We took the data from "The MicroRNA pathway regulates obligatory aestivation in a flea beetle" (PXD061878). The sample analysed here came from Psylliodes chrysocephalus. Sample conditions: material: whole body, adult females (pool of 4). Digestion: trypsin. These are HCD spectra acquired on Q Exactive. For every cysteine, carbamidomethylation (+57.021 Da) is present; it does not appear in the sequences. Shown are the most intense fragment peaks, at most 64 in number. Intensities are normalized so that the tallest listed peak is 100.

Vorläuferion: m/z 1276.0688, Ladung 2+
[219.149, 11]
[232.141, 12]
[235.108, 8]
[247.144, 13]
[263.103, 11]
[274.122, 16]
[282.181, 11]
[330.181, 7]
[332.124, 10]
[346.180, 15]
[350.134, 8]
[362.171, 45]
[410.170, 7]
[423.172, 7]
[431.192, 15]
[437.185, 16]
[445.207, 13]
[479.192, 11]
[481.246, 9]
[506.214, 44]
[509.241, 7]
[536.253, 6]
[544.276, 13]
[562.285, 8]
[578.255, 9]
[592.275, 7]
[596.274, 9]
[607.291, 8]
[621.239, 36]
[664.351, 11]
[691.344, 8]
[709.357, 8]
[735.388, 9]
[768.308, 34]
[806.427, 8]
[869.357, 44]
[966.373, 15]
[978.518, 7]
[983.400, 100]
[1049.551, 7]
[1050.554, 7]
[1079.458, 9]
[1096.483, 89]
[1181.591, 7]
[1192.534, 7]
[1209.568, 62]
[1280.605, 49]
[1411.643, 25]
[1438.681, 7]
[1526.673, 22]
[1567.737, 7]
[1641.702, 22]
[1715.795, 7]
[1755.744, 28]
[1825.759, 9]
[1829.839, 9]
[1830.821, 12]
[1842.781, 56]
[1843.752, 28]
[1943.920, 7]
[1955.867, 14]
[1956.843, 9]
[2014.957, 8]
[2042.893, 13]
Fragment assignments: 232.14 y2, 346.18 y3, 506.21 y4, 621.24 y5, 768.31 y6, 869.36 y7, 983.40 y8, 1096.48 y9, 1209.57 y10, 1280.61 y11, 1411.64 y12, 1526.67 y13, 1641.70 y14, 1755.74 y15, 1842.78 y16, 1955.87 y17, 2042.89 y18, 247.14 b2, 362.17 b3, 509.24 b4, 596.27 b5, 709.36 b6, 966.37 y8-NH3, 1079.46 y9-NH3, 1192.53 y10-NH3, 1825.76 y16-NH3, 691.34 b6-H2O, 219.15 a2, 481.25 a4, 235.11 internal-FS, 263.10 internal-FD, 332.12 internal-DFS-H2O, 350.13 internal-DFS, 410.17 internal-FDF
Candidate peptides:
  VFDFSLSNDDMALLNTFDCNGR 0.99
PTMs: only the fixed ones | Error: +2.9 ppm | Matched intensity: 74% | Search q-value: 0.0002 | Source protein: NADP-dependent oxidoreductase domain-containing protein (PSYICH_LOCUS6027, A0A9P0CJZ4) | Taxon: Psylliodes chrysocephalus | Observed mass: 2550.123 Da
Further peaks fit a co-eluting peptide: LCYVALDFEQEMATAAASTSLEK/2 at m/z 1274.60, with 274.12 b2, 437.19 b3, 536.25 b4, 607.29 b5, 664.35 y6, 735.39 y7, 806.43 y8, 1049.55 y11